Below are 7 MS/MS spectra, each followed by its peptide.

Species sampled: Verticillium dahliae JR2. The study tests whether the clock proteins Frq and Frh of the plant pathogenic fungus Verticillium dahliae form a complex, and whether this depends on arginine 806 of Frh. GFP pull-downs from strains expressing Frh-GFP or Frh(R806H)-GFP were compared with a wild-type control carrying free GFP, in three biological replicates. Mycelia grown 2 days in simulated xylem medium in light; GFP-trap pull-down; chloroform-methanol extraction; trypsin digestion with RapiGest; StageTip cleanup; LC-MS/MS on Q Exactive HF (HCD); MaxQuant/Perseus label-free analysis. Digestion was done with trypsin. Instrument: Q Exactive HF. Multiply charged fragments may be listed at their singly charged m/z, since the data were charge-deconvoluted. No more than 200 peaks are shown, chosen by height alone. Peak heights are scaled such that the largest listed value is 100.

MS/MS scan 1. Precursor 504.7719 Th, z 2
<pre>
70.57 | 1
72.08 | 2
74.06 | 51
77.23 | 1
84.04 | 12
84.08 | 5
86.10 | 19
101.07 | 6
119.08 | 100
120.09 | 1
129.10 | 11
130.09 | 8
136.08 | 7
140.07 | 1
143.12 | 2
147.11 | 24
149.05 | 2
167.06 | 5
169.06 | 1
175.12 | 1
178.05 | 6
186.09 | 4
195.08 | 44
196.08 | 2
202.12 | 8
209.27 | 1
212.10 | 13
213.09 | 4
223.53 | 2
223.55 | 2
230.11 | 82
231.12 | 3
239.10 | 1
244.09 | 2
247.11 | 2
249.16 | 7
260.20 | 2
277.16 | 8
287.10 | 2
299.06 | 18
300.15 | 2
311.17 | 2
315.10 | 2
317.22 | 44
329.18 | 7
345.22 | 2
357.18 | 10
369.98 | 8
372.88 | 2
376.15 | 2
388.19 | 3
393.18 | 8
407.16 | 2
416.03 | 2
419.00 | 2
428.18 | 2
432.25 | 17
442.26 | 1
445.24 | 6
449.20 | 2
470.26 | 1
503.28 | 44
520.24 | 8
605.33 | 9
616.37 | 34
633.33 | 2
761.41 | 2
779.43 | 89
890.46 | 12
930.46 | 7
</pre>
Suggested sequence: TQYIADGIK
Reliability: 0.99
Lower-ranked matches: none found
Bond coverage: 6 of 8
Identified fragments:
y7: 779.43
b2: 230.11
a1: 74.06
y3: 317.22
y6: 616.37
y1: 147.11
imm(L/I): 86.10
y4: 432.25
b2-H2O: 212.10
y8-NH3: 890.46
imm(Q-NH3): 84.04
y1-H2O: 129.10
int. IADG: 357.18
b3: 393.18
a2: 202.12
y1-NH3: 130.09
int. YI: 277.16
int. YI-CO: 249.16
imm(Y): 136.08
y8-H2O 2+: 445.24
imm(Q): 101.07
imm(K-NH3): 84.08
b2-NH3: 213.09
b2 isotope: 231.12
int. ADG: 244.09
y2: 260.20
int. IAD: 300.15
b3-NH3: 376.15
y7-H2O: 761.41

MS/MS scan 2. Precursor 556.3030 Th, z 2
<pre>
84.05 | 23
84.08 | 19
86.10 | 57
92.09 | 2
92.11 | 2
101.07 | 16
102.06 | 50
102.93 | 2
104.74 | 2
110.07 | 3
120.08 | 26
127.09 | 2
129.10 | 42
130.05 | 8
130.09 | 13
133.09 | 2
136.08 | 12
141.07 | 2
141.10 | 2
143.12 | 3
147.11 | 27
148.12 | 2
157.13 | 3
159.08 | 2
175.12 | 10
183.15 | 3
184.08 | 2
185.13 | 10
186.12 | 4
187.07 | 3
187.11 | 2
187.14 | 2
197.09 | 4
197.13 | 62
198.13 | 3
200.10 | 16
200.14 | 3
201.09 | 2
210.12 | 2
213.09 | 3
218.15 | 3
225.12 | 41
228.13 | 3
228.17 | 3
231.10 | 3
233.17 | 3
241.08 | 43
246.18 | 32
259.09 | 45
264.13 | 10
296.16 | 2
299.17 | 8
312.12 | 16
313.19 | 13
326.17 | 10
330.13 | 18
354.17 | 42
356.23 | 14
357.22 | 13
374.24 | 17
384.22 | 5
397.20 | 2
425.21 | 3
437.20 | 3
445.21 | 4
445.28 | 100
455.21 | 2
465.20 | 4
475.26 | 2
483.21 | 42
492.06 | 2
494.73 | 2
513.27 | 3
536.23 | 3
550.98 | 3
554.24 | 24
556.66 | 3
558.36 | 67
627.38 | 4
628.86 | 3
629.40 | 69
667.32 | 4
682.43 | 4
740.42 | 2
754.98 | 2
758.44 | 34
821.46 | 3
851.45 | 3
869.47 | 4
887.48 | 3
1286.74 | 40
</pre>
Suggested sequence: [-17.0265]-QLEEALAQVK
Reliability: 0.99
Lower-ranked matches: none found
Bond coverage: 8 of 9
Identified fragments:
y4: 445.28
y6: 629.40
y5: 558.36
a2: 197.13
imm(L/I): 86.10
imm(E): 102.06
int. EE: 259.09
int. EE-H2O: 241.08
b4: 483.21
y1-H2O: 129.10
b3: 354.17
b2: 225.12
y7: 758.44
y2: 246.18
y1: 147.11
b5: 554.24
a1: 84.05
imm(K-NH3): 84.08
int. EEA: 330.13
y3: 374.24
imm(Q): 101.07
int. EEA-H2O: 312.12
int. AQ: 200.10
y3-H2O: 356.23
y3-NH3: 357.22
y1-NH3: 130.09
int. LAQ: 313.19
a3: 326.17
int. AL: 185.13
int. AQV: 299.17
y8-H2O: 869.47
b6: 667.32
b4-H2O: 465.20
int. EE-CO: 231.10
b5-H2O: 536.23
int. QV: 228.13
int. AL-CO: 157.13
int. QV-CO: 200.14
y2-H2O: 228.17
a2 isotope: 198.13
y8: 887.48
int. EA: 201.09
a4: 455.21
y1 isotope: 148.12

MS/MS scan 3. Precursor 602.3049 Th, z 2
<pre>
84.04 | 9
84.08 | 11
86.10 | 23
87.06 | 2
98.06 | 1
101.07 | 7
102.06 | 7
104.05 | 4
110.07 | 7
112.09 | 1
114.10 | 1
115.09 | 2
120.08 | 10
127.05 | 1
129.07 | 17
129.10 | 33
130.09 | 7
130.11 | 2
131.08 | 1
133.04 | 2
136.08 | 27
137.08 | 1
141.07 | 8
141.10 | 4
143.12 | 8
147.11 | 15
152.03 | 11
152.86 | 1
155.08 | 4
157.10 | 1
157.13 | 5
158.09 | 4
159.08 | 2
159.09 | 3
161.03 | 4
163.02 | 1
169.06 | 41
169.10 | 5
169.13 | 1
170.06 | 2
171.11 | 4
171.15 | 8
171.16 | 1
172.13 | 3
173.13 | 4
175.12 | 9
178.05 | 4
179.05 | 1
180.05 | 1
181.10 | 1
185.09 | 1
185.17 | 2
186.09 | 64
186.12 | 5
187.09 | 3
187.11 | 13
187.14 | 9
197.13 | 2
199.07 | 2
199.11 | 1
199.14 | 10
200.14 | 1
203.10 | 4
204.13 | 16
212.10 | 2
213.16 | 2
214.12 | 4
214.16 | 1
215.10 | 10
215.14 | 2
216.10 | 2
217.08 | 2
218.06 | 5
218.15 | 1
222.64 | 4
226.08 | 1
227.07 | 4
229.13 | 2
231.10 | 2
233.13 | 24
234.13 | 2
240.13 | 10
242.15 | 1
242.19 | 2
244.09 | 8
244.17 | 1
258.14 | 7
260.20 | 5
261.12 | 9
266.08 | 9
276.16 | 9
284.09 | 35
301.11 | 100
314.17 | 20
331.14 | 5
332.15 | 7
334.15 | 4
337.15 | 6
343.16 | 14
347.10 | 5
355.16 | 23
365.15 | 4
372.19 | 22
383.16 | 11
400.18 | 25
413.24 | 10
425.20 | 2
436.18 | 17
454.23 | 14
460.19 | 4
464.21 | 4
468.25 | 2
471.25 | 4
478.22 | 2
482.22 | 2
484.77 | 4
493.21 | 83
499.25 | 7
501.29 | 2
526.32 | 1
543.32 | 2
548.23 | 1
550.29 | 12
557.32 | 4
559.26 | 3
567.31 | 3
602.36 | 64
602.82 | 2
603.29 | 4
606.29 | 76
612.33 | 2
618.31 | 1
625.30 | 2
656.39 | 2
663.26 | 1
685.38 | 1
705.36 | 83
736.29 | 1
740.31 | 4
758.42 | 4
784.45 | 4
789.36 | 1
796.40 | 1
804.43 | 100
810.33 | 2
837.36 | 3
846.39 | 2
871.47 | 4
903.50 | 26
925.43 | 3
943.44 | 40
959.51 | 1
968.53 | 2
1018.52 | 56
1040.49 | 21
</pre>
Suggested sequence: GQDVVVLGC[+57.0215]EK
Reliability: 0.99
Lower-ranked matches: none found
Bond coverage: 9 of 10
Identified fragments:
y7: 804.43
b3: 301.11
y6: 705.36
y4: 493.21
y5: 606.29
b2: 186.09
y9: 1018.52
b2-NH3: 169.06
b3-NH3: 284.09
y1-H2O: 129.10
y8: 903.50
b4: 400.18
imm(L/I): 86.10
a4: 372.19
int. DVV: 314.17
y3: 436.18
y1: 147.11
int. QDV: 343.16
int. DV-CO: 187.11
imm(K-NH3): 84.08
b4-NH3: 383.16
int. VV: 199.14
int. DV: 215.10
int. DVVV: 413.24
y2: 276.16
imm(E-H2O): 84.04
int. LG-CO: 143.12
int. VV-CO: 171.15
int. QD: 244.09
y1-NH3: 130.09
imm(Q): 101.07
y2-H2O: 258.14
b5: 499.25
imm(E): 102.06
int. GC[+57.0215]E: 347.10
int. GC[+57.0215]: 218.06
int. LGC[+57.0215]: 331.14
a2: 158.09
int. LG: 171.11
int. LGC[+57.0215]E: 460.19
a5: 471.25
b2 isotope: 187.09
b2-NH3 isotope: 170.06
int. VL: 213.16
imm(C(cam)): 133.04
int. QD-CO: 216.10
b5-NH3: 482.22
int. VL-CO: 185.17
y1-H2O isotope: 130.11

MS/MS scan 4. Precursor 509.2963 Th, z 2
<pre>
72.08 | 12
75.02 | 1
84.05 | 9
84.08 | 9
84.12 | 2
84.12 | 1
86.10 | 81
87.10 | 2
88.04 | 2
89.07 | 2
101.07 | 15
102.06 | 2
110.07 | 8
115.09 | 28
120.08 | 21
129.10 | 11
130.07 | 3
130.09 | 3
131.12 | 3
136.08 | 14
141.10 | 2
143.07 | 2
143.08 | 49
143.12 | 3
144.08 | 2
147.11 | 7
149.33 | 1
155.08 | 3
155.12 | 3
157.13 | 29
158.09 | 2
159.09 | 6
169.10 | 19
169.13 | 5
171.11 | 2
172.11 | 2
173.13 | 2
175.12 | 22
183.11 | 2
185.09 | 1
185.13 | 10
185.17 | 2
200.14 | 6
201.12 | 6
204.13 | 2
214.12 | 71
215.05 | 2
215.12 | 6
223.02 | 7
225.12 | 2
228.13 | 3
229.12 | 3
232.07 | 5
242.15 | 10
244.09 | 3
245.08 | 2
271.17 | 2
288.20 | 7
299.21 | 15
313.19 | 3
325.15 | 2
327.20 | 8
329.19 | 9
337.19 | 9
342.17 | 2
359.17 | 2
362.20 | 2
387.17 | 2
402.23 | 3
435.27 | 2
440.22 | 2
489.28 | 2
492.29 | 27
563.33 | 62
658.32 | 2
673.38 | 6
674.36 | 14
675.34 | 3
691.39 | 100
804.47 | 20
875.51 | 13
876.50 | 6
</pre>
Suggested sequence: AAAIQAGFLR
Reliability: 0.99
Lower-ranked matches: none found
Bond coverage: 8 of 9
Identified fragments:
y6: 691.39
imm(L/I): 86.10
b3: 214.12
y5: 563.33
b2: 143.08
int. AI-CO: 157.13
a2: 115.09
y4: 492.29
y1: 175.12
imm(F): 120.08
y7: 804.47
a4: 299.21
imm(Q): 101.07
y6-NH3: 674.36
y8: 875.51
int. AI: 185.13
int. IQ: 242.15
imm(Q-NH3): 84.05
b4: 327.20
y2: 288.20
b3 isotope: 215.12
int. AIQ: 313.19
y2-NH3: 271.17
y3: 435.27
imm(L/I) isotope: 87.10
y1-NH3: 158.09
b2 isotope: 144.08

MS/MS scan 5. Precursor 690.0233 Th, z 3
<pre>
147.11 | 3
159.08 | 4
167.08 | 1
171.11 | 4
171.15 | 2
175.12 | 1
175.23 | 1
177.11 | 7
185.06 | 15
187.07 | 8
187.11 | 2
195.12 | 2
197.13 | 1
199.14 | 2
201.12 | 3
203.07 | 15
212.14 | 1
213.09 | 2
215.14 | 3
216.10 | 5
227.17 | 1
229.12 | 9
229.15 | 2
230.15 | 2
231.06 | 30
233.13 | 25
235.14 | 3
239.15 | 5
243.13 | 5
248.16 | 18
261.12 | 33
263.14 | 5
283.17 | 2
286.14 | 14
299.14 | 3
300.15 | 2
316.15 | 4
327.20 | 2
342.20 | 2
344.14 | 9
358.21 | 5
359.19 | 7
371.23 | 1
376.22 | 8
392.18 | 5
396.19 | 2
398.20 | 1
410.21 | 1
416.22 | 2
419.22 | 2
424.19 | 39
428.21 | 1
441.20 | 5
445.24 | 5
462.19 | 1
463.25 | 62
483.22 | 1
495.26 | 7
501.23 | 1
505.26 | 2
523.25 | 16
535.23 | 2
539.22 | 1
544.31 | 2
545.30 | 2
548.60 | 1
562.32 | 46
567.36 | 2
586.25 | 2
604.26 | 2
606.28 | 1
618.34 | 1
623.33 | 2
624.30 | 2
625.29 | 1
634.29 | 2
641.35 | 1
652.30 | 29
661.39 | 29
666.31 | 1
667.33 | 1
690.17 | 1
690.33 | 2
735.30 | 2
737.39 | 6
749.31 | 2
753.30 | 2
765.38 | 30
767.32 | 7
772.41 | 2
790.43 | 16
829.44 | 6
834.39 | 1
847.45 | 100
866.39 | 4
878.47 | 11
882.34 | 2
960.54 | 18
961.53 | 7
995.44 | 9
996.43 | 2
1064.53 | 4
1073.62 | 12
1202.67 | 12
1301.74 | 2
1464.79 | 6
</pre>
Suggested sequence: DDLPYYVELLGEVVSQTK
Reliability: 0.99
Lower-ranked matches: none found
Bond coverage: 16 of 17
Identified fragments:
y8: 847.45
y4: 463.25
y5: 562.32
int. PYY: 424.19
int. PY: 261.12
b2: 231.06
int. PYYVEL: 765.38
int. PYYVE: 652.30
y6: 661.39
int. PY-CO: 233.13
y2: 248.16
y9: 960.54
int. PYYV: 523.25
y7: 790.43
a2: 203.07
int. GEV: 286.14
y11: 1202.67
y10: 1073.62
b8: 995.44
b3: 344.14
int. DL: 229.12
int. GE: 187.07
y3: 376.22
y3-NH3: 359.19
b6: 767.32
y13: 1464.79
y8-H2O: 829.44
int. YVE: 392.18
int. SQ: 216.10
b4: 441.20
y4-H2O: 445.24
y3-H2O: 358.21
int. YV: 263.14
int. LG: 171.11
a3: 316.15
int. GE-CO: 159.08
b7: 866.39
y1: 147.11
int. YV-CO: 235.14
int. DL-CO: 201.12
int. LGE: 300.15
int. VV-CO: 171.15
y7-H2O: 772.41
y12: 1301.74
int. VEL: 342.20
int. VS: 187.11
y2-H2O: 230.15
b5: 604.26
b6-H2O: 749.31
int. VV: 199.14
y5-NH3: 545.30
int. VSQT: 416.22
y5-H2O: 544.31
b5-H2O: 586.25
int. LL: 227.17

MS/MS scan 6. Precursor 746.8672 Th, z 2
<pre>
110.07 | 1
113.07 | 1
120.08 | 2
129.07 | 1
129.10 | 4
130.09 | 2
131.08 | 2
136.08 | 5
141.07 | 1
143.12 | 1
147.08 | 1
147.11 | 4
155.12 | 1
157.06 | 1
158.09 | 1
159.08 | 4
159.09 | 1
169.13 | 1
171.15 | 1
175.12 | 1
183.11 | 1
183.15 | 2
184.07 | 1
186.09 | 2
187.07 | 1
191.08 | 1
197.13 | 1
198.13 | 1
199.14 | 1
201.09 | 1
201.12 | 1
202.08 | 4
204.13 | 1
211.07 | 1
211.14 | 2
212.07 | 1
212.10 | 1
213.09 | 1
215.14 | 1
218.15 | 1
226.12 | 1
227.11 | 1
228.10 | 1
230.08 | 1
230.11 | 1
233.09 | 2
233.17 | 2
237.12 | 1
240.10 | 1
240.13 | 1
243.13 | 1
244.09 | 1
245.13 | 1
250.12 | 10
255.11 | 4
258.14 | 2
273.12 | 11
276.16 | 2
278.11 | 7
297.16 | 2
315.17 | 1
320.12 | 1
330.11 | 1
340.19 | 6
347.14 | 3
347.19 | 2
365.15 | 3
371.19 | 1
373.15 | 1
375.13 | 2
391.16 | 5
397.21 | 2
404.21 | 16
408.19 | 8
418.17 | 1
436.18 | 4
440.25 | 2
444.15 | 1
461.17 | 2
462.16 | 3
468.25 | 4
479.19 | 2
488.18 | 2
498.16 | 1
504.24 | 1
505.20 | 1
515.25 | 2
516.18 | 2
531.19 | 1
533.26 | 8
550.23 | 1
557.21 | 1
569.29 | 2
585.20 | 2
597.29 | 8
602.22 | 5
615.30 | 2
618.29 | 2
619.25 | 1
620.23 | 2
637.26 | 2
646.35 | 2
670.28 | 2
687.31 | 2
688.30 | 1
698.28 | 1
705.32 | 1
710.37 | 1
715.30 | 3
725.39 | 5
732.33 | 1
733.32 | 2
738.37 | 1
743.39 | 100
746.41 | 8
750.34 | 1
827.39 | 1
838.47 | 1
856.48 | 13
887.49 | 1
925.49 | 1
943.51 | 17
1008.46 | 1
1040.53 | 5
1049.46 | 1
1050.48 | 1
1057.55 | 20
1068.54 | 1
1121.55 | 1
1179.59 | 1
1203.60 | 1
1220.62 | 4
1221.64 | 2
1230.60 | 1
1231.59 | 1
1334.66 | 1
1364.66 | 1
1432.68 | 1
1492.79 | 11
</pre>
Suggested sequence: ASNYNSIPLEGAEK
Reliability: 0.99
Lower-ranked matches: none found
Bond coverage: 11 of 13
Identified fragments:
y7: 743.39
y10: 1057.55
y9: 943.51
y4: 404.21
y8: 856.48
b3: 273.12
int. NY-CO: 250.12
y5: 533.26
int. PLEGAE: 597.29
a4: 408.19
int. NY: 278.11
int. PLE: 340.19
imm(Y): 136.08
y10-NH3: 1040.53
y7-H2O: 725.39
int. SN: 202.08
b3-H2O: 255.11
int. PLEGA: 468.25
b4: 436.18
y11: 1220.62
y1-H2O: 129.10
y1: 147.11
b2: 159.08
int. SNY: 365.15
int. SNY-H2O: 347.14
y2-H2O: 258.14
b6-NH3: 620.23
int. IP: 211.14
int. PLEG: 397.21
y1-NH3: 130.09
y2: 276.16
y3: 347.19
int. IP-CO: 183.15
b7-NH3: 733.32
int. SNYN: 479.19
a2: 131.08
int. NSI-H2O: 297.16
b6: 637.26
b7-H2O: 732.33
b4-H2O: 418.17
int. LEGA: 371.19
b2-H2O: 141.07
b5: 550.23
b6-H2O: 619.25
int. NSI: 315.17
a3: 245.13
y9-H2O: 925.49
int. SN-H2O: 184.07
int. SI-H2O: 183.11
b7: 750.34
y11-NH3: 1203.60
int. AE: 201.09
int. SI: 201.12
int. LE-CO: 215.14
y8-H2O: 838.47
y12: 1334.66
int. GA: 129.07
int. EG: 187.07
int. LE: 243.13

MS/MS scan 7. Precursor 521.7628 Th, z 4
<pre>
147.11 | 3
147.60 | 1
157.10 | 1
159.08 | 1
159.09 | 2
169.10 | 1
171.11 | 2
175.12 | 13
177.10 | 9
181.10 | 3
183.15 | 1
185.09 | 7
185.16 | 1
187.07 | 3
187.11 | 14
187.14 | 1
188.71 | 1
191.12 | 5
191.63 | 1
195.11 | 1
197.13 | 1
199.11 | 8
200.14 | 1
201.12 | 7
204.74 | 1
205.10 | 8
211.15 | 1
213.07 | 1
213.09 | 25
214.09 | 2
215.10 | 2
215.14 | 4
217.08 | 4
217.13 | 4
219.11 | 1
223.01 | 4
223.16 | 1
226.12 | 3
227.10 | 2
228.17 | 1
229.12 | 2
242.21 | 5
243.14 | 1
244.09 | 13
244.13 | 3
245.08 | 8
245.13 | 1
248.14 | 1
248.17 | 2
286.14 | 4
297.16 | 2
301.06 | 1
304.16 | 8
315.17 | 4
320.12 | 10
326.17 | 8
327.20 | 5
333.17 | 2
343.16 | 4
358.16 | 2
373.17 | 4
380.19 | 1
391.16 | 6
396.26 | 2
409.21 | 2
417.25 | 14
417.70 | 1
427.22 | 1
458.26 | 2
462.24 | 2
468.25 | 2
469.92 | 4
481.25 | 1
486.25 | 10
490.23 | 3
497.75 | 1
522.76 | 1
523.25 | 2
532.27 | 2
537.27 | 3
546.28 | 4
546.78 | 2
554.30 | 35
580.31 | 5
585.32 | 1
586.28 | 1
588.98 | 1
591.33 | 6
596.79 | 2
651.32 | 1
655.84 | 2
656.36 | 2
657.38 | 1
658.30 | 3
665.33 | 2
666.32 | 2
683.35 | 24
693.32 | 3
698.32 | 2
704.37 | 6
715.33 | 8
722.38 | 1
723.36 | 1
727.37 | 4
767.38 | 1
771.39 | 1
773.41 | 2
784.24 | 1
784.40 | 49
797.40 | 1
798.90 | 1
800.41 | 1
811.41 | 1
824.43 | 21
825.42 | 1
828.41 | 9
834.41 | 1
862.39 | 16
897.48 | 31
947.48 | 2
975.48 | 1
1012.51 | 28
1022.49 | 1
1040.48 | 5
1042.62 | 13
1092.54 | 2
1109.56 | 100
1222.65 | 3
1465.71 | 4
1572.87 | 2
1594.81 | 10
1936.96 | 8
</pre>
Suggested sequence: FGDAVKDELPDLTEHIER
Reliability: 0.99
Lower-ranked matches: none found
Bond coverage: 15 of 17
Identified fragments:
y9: 1109.56
y6: 784.40
y4: 554.30
y7: 897.48
y8: 1012.51
int. PD: 213.09
y5: 683.35
b8: 862.39
y3: 417.25
y1: 175.12
int. GDA: 244.09
b3: 320.12
int. KDEL: 486.25
y13: 1594.81
a2: 177.10
int. DE: 245.08
y2: 304.16
b2: 205.10
int. LPD: 326.17
y17: 1936.96
b7-H2O: 715.33
int. DL-CO: 201.12
int. PD-CO: 185.09
b4: 391.16
y9-H2O 2+: 546.28
int. GDAV: 343.16
int. DE-CO: 217.08
int. LT: 215.14
int. KDE: 373.17
int. KD: 244.13
int. PDLTEH: 693.32
y4-NH3: 537.27
y10: 1222.65
int. DA: 187.07
b5: 490.23
a9: 947.48
int. AV: 171.11
int. DEL: 358.16
int. PD isotope: 214.09
int. DL: 229.12
y9-NH3 2+: 546.78
a5: 462.24
y5-H2O: 665.33
y5-NH3: 666.32
y5-H2O 2+: 333.17
y9-NH3: 1092.54
y13 3+: 532.27
y8-H2O 2+: 497.75
int. VK: 228.17
int. DA-CO: 159.08
int. PDLT: 427.22
int. EL: 243.14
int. LT-CO: 187.14
int. EHI: 380.19
int. LP-CO: 183.15
int. LT-H2O: 197.13
int. LP: 211.15
b9: 975.48
y15 3+: 588.98
int. KD isotope: 245.13